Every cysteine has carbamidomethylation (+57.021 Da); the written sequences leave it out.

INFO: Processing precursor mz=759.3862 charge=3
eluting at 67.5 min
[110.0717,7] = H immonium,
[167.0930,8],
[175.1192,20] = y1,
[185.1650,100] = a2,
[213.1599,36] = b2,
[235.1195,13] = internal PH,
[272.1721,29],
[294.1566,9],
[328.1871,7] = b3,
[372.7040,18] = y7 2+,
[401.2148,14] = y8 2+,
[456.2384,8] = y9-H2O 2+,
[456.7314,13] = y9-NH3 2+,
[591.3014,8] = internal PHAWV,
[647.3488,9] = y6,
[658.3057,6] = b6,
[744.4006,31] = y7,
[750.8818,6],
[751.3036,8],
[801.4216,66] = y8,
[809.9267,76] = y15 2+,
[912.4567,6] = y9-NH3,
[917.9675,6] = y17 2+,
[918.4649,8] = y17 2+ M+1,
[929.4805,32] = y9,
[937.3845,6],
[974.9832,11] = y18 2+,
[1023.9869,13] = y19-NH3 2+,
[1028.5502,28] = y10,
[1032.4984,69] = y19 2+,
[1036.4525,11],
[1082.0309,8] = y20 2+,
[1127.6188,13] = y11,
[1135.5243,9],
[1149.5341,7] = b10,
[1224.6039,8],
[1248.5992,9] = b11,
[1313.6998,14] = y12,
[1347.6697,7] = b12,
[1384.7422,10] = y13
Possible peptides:
- LVDNTDPHAWVVQGPGGETKR: 99%
Elemental formula: C99H154N30O32
Calculated mass: 2275.1345 Da
Backbone bonds with an ion: 14 of 20
Species: Homo sapiens
Observed mass: 2275.137 Da

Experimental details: The sample was prepared from Homo sapiens. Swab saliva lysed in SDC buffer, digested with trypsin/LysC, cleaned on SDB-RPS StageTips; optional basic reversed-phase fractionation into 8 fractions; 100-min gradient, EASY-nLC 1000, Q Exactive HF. Sample details: material: saliva; clinical group: healthy; fraction: 4. Peptides were produced with trypsin as the protease. Fragmented by HCD.